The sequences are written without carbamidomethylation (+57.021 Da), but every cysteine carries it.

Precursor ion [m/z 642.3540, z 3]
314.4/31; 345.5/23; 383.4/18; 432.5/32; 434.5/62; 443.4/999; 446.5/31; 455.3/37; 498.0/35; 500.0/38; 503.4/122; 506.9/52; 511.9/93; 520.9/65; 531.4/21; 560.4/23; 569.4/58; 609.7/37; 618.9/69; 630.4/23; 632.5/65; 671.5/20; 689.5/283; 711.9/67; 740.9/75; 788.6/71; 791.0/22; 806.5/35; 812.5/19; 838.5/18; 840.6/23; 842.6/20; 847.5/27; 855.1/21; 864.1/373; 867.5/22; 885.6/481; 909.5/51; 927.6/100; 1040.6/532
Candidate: VVDMGKPISIPVGEGTLGR (0.99)
Mods: none
Chemical formula: C84H145N23O26S
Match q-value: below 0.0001
Taxon: Prymnesium parvum
Measured neutral mass: 1924.040 Da
Ions assigned: b3 (314.4); y9++ (443.4); y4 (446.5); y10++ (500.0); y5 (503.4); b10-H2O++ (511.9); b10++ (520.9); b11-H2O++ (560.4); b11++ (569.4); b12++ (618.9); b6 (630.4); y6 (632.5); y7 (689.5); b14++ (711.9); y8 (788.6); b16++ (791.0); y16++ (806.5); b8 (840.6); b17++ (847.5); y17-H2O++ (855.1); y17++ (864.1); y9 (885.6); b9 (927.6); b10 (1040.6)

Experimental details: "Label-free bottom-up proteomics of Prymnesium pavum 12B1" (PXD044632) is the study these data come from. This one is from Prymnesium parvum. Enzyme used for proteolysis: trypsin. Data were collected with CID fragmentation on Orbitrap Fusion. MS2 resolution: low (0.5 m/z tolerance).